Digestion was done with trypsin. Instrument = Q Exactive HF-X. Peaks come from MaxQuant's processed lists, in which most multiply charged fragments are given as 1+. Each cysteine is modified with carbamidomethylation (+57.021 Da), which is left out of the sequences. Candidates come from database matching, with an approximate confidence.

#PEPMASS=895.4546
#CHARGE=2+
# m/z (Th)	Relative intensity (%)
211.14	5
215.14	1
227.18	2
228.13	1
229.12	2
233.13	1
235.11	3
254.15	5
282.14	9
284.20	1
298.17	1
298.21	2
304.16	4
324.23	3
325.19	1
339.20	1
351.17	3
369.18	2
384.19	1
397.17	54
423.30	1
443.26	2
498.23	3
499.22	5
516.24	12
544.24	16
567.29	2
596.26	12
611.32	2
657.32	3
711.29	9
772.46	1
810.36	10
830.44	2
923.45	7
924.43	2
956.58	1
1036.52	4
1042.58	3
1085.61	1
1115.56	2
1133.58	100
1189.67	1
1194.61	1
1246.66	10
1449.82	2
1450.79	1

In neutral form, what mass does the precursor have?
The m/z less the proton mass (1.00728), all multiplied by 2, is 1788.895 Da.

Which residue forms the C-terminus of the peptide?
It is arginine (R).

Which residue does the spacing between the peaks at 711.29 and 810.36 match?
Observed difference: 99.07. Matching residue: valine (V). Residue mass: 99.07.

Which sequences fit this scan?
[Gln->pyro-Glu]-QGIDFLPLLVDYEER
Probability: 99%

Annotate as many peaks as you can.
304.16: y2+
596.26: y4+
711.29: y5+
810.36: y6+
923.45: y7+
1036.52: y8+
1133.58: y9+
567.29: y9++
1246.66: y10+
282.14: b3+
397.17: b4+
544.24: b5+
657.32: b6+
1115.56: y9-H2O+
254.15: a3+
369.18: a4+
516.24: a5+
211.14: internal LP
227.18: internal LL
229.12: internal ID
324.23: internal LPL
423.30: internal PLLV

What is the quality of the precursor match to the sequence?
The m/z calculates to 895.4540, so the error is +0.7 ppm.

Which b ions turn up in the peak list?
b3, b4, b5 and b6.